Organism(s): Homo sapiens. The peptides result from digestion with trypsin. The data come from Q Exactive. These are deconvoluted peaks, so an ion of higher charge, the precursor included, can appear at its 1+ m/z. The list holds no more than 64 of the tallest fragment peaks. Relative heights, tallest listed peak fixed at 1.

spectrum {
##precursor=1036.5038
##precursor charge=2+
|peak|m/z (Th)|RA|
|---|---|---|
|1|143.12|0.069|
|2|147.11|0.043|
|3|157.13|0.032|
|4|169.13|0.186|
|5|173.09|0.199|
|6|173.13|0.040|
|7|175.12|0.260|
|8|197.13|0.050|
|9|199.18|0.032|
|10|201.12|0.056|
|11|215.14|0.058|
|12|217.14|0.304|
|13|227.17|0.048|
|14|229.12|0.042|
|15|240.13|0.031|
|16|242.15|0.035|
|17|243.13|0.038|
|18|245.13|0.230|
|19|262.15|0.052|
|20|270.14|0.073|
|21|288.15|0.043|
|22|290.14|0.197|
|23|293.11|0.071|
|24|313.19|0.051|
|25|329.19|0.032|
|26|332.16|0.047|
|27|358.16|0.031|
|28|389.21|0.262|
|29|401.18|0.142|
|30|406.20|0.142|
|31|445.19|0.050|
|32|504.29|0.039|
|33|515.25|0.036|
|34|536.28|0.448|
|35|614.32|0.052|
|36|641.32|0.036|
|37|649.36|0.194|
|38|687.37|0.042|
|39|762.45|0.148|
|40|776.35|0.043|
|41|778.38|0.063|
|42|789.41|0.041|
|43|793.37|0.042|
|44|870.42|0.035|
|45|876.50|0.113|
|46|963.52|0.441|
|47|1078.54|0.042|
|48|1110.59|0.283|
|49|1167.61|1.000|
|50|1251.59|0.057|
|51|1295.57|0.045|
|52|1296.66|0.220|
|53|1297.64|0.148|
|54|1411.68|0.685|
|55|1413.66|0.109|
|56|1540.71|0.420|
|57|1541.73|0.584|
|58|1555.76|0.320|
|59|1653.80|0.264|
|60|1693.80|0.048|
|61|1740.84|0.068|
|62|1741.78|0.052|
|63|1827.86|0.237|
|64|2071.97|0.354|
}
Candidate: IMSSLEDEGFSNLLFVDR
Chance of being right: 0.99
Modified residues: none
Molecular formula: C91H142N22O31S
Theoretical neutral mass: 2070.9932 Da
Error: -0.1 ppm
Protein: Telomere-associated protein RIF1 (RIF1, Q5UIP0)
Location: 738-755
Fragment assignments: 173.13 is internal-SL-28, 175.12 is y_1, 199.18 is internal-LL-28, 201.12 is internal-SL, 215.14 is internal-LE-28, 217.14 is a_2, 227.17 is internal-LL, 243.13 is internal-LE, 245.13 is b_2, 270.14 is internal-SSL-18, 288.15 is internal-SSL, 290.14 is y_2, 332.16 is b_3, 358.16 is internal-LED, 389.21 is y_3, 401.18 is b_4-18, 445.19 is internal-SLED, 536.28 is y_4, 649.36 is y_5, 762.45 is y_6, 776.35 is b_7, 876.50 is y_7, 963.52 is y_8, 1110.59 is y_9, 1167.61 is y_10, 1296.66 is y_11, 1411.68 is y_12, 1540.71 is y_13, 1541.73 is y_13 13C, 1653.80 is y_14, 1740.84 is y_15, 1827.86 is y_16